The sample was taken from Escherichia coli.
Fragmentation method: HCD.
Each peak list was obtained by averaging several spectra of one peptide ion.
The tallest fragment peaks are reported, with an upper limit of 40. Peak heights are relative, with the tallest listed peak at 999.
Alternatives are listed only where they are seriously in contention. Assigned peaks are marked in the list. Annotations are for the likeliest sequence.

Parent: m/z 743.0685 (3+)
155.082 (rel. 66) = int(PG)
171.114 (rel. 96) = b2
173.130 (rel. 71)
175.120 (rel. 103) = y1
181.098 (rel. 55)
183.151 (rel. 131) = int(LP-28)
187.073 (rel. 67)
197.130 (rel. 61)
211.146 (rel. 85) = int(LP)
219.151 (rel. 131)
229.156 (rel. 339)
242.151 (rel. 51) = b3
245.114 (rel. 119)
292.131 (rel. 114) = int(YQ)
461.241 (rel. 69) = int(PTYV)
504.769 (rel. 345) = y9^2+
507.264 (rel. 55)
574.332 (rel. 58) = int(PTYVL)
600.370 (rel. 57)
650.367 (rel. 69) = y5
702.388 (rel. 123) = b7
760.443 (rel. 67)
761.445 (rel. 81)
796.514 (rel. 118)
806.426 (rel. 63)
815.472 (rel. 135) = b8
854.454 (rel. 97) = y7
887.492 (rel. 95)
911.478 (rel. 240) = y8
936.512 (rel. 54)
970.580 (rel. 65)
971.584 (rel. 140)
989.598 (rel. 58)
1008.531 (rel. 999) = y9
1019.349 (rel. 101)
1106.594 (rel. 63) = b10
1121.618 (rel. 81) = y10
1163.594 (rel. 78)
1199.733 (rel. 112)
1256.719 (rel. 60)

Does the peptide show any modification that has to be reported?
No modifications to list.

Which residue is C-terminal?
It is arginine (R).

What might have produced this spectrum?
LGAPTYVLYQLPGGFNTFLR (prob. 99%)

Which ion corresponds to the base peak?
Peak m/z 1008.531 -> y9: the last 9 residues (PGGFNTFLR), charge 1+.

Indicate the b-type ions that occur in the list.
b2, b3, b7, b8 and b10.

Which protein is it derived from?
Crotonobetainyl-CoA reductase (caiA, P60584), residues 80 to 99.